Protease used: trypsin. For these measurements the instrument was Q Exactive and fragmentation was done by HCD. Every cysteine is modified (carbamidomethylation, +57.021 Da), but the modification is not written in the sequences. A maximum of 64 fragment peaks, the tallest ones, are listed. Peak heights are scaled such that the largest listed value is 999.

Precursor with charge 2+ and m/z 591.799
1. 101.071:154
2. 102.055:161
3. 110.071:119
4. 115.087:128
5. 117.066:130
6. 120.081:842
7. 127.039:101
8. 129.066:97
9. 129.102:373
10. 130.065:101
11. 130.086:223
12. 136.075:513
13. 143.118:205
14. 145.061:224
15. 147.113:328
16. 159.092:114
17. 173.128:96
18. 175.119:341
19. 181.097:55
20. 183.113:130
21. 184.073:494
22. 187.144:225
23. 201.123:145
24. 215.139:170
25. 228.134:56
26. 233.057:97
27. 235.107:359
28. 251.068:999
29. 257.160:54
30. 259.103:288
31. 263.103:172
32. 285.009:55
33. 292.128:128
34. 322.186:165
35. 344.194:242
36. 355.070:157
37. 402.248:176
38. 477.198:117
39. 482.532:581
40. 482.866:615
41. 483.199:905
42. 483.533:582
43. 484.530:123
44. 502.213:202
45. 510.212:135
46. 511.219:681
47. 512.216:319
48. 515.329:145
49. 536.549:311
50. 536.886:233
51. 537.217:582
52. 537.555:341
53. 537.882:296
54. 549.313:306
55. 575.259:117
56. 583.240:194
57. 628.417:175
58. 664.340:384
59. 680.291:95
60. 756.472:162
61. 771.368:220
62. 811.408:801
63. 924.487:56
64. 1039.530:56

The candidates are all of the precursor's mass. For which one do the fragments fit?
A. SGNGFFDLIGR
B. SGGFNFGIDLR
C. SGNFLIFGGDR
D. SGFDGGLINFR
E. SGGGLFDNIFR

SGGGLFDNIFR, choice E. Matched fragment ions of the b and y series: 4 for A, 2 for B, 5 for C, 5 for D and 8 for E.

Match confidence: 99%
Peak identities:
m/z 175.119: y1 +R
m/z 322.186: y2 +F
m/z 549.313: y4 +NI
m/z 664.340: y5 +D
m/z 811.408: y6 +F
m/z 924.487: y7 +L
m/z 145.061: b2 +SG
m/z 259.103: b4 +GG
m/z 184.073: b3-H2O
m/z 117.066: a2
m/z 228.134: GGL internal
m/z 120.081: F immonium